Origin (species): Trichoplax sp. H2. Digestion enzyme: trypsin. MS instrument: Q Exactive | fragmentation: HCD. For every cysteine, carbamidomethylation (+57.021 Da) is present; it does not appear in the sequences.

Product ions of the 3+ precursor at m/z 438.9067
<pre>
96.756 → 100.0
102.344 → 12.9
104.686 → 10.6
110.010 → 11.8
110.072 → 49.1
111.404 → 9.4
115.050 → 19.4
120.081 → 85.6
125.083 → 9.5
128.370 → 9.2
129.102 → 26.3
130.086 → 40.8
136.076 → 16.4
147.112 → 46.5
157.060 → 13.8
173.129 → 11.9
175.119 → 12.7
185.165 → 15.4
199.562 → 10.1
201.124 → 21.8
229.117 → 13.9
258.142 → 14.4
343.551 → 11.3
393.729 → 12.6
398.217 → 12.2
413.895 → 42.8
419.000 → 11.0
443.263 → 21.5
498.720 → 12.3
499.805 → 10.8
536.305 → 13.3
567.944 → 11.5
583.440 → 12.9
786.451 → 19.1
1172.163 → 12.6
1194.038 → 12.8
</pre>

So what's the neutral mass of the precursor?
It comes to 1313.698 Da, via (m/z − 1.00728) × 3.

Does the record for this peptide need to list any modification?
Modifications to report: none.

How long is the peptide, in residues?
The peptide has 12 residues.

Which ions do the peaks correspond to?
{"y1": 147.112, "y4": 536.305, "y6": 786.451, "y6++": 393.729, "y7++": 443.263, "y8++": 499.805, "b2": 115.050, "y1-H2O": 129.102, "y1-NH3": 130.086, "y2-H2O": 258.142, "internal DL-CO": 201.124, "internal DL": 229.117, "internal LHF": 398.217, "imm. H": 110.072, "imm. F": 120.081}

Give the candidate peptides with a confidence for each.
- GGSDLVLHFIEK | 99%

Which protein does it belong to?
Ubiquinone biosynthesis protein (TRIADDRAFT_5066, B3RV39, Trichoplax adhaerens), residues 41 to 52.

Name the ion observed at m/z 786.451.
The ion observed at m/z 786.451 is y6. It represents the last 6 residues (LHFIEK), charge 1+.